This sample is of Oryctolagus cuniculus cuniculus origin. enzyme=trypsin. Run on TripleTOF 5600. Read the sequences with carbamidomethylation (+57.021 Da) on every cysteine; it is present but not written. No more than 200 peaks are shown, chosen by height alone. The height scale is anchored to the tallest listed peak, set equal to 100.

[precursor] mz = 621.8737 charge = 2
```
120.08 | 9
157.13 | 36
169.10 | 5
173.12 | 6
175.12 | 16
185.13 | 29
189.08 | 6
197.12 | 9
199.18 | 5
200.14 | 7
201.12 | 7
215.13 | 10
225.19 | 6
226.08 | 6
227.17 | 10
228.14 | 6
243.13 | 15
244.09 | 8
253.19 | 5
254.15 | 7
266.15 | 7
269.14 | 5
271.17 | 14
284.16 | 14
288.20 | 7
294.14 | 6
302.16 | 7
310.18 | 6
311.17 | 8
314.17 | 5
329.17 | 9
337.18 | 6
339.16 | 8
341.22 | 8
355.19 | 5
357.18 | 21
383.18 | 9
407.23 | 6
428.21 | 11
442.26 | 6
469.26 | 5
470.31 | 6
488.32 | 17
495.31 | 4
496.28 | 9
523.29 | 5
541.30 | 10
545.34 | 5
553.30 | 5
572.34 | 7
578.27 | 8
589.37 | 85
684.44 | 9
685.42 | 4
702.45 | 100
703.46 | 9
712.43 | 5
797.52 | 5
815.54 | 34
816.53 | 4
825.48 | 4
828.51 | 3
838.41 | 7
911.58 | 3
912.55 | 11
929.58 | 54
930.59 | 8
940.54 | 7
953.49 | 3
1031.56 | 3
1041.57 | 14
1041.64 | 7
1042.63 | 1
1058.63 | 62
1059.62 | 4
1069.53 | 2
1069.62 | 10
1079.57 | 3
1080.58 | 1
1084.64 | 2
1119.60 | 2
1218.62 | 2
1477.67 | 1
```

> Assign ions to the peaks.
175.12 y1 +R, 288.20 y2 +L, 488.32 y4 +SL, 589.37 y5 +T, 702.45 y6 +L, 815.54 y7 +L, 929.58 y8 +N, 1058.63 y9 +E, 185.13 b2 +AL, 314.17 b3 +E, 428.21 b4 +N, 541.30 b5 +L, 271.17 y2-NH3, 470.31 y4-H2O, 572.34 y5-NH3, 684.44 y6-H2O, 685.42 y6-NH3, 797.52 y7-H2O, 911.58 y8-H2O, 912.55 y8-NH3, 523.29 b5-H2O, 157.13 a2, 189.08 internal TS, 201.12 internal SL, 226.08 internal EN-H2O, 243.13 internal LE, 244.09 internal EN, 341.22 internal NLL, 357.18 internal LEN, 703.46 y6 isotope, 930.59 y8 isotope

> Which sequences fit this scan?
  ALENLLTSLLR | almost certain, 99%

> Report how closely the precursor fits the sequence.
Calc. m/z 621.8744, error -1.2 ppm.

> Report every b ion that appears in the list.
b2, b3, b4 and b5.